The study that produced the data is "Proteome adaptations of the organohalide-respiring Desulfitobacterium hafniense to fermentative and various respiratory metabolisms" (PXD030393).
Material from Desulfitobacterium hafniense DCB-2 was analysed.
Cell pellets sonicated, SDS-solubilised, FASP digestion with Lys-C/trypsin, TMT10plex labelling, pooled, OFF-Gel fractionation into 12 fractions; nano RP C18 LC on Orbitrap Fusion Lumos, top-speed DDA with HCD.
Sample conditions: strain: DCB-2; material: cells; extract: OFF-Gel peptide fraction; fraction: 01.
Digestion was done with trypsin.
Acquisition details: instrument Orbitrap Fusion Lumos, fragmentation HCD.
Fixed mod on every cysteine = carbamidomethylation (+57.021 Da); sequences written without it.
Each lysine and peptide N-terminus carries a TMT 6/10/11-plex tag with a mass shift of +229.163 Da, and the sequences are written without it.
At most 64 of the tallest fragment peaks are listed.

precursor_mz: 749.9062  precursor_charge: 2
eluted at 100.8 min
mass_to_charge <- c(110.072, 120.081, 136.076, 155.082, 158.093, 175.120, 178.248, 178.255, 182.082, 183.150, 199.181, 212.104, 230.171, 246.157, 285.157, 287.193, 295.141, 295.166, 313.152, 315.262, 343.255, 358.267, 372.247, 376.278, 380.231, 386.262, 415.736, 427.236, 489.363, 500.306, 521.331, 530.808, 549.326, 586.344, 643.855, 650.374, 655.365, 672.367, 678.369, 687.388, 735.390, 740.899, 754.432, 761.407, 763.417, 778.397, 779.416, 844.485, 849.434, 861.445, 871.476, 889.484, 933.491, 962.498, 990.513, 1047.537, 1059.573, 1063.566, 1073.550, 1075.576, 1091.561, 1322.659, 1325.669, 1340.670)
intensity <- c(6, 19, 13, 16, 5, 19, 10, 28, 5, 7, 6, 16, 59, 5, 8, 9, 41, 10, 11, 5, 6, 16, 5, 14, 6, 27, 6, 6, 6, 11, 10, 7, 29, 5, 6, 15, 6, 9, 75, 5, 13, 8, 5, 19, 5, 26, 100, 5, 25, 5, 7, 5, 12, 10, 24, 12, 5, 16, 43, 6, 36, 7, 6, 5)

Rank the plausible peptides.
GVYETPGGTILY (confidence 0.99)

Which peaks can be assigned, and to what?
{"136.076": "imm(Y)", "155.082": "internal PG", "182.082": "y(1)", "212.104": "internal PGG", "230.171": "tag ion", "287.193": "b(1)", "295.166": "y(2)", "313.152": "internal TPGG", "358.267": "a(2)", "386.262": "b(2)", "521.331": "a(3)", "549.326": "b(3)", "650.374": "a(4)", "678.369": "b(4)", "740.899": "precursor-H2O++", "761.407": "b(5)-H2O", "779.416": "b(5)", "933.491": "b(7)", "990.513": "b(8)", "1063.566": "a(9)", "1073.550": "b(9)-H2O", "1091.561": "b(9)"}

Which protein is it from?
Argininosuccinate synthase (argG, B8FWX2), residues 269 to 280.

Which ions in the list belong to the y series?
y1 and y2.

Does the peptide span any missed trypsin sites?
No site was missed.

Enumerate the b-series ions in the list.
b1, b2, b3, b4, b5, b7, b8 and b9.